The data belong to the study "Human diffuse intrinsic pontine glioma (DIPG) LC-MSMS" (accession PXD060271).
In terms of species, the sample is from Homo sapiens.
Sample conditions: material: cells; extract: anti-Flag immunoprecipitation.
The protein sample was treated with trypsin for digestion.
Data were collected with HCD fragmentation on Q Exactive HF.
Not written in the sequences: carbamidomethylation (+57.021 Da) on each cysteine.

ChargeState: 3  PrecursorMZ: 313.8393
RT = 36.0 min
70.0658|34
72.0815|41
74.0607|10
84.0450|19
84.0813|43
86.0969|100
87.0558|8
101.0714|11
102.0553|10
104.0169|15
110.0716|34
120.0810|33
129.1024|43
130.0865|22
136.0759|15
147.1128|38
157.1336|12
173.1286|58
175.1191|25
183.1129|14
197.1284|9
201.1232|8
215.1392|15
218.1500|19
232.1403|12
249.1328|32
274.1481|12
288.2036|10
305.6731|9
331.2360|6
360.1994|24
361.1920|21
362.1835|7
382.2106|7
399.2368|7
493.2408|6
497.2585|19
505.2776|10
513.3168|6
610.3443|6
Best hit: SLELHQGR
Estimated probability: 0.99
Modifications: none; Precursor mass error: +2.9 ppm; Bonds covered: 6 of 7; Order not fixed by the main ion series: S1-L2
Annotation:
70.0658|34 unknown
72.0815|41 unknown
74.0607|10 unknown
84.0450|19 imm(E-H2O)
84.0813|43 unknown
86.0969|100 imm(L/I)
87.0558|8 unknown
101.0714|11 imm(Q)
102.0553|10 imm(E)
104.0169|15 unknown
110.0716|34 imm(H)
120.0810|33 unknown
129.1024|43 unknown
130.0865|22 unknown
136.0759|15 unknown
147.1128|38 unknown
157.1336|12 unknown
173.1286|58 a2
175.1191|25 y1
183.1129|14 b2-H2O
197.1284|9 unknown
201.1232|8 b2
215.1392|15 unknown
218.1500|19 unknown
232.1403|12 y2
249.1328|32 y4^2+
274.1481|12 unknown
288.2036|10 unknown
305.6731|9 y5^2+
331.2360|6 unknown
360.1994|24 y3
361.1920|21 y6-H2O^2+
362.1835|7 unknown
382.2106|7 unknown
399.2368|7 unknown
493.2408|6 unknown
497.2585|19 y4
505.2776|10 unknown
513.3168|6 unknown
610.3443|6 y5